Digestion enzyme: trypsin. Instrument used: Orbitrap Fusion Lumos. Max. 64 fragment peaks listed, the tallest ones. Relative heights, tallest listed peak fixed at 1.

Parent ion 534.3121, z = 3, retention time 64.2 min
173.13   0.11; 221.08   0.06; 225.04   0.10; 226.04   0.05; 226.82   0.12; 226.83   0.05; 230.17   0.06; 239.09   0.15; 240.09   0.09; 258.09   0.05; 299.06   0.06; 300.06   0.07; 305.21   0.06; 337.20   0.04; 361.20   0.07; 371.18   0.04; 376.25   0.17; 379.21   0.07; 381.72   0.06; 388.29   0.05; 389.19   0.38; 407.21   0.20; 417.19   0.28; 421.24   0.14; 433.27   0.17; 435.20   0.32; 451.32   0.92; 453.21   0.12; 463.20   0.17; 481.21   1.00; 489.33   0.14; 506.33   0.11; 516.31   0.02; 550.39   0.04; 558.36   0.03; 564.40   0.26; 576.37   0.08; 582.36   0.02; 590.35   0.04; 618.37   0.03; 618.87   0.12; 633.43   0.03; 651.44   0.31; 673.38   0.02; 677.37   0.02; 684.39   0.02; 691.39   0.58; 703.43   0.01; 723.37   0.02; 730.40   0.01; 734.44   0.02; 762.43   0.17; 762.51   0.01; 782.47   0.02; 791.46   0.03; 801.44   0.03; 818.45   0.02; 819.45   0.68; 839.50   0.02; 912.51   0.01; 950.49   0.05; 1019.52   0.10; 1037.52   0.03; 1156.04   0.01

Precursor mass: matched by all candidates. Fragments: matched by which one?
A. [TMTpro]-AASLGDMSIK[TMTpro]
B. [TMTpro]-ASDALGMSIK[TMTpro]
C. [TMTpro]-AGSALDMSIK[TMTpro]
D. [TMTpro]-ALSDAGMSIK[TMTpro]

Answer: D
Count the b and y ions that match: 8 for A, 10 for B, 9 for C and 13 for D.

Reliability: almost certain, 99%
Marked peaks:
* 305.21 = whole tag
* 376.25 = b1+
* 451.32 = y1+
* 489.33 = b2+
* 558.36 = b3-H2O+
* 564.40 = y2+
* 576.37 = b3+
* 633.43 = y3-H2O+
* 651.44 = y3+
* 673.38 = b4-H2O+
* 691.39 = b4+
* 734.44 = a5+
* 762.43 = b5+
* 782.47 = y4+
* 791.46 = a6+
* 801.44 = b6-H2O+
* 819.45 = b6+
* 839.50 = y5+
* 950.49 = b7+
* 1019.52 = b8-H2O+
* 1037.52 = b8+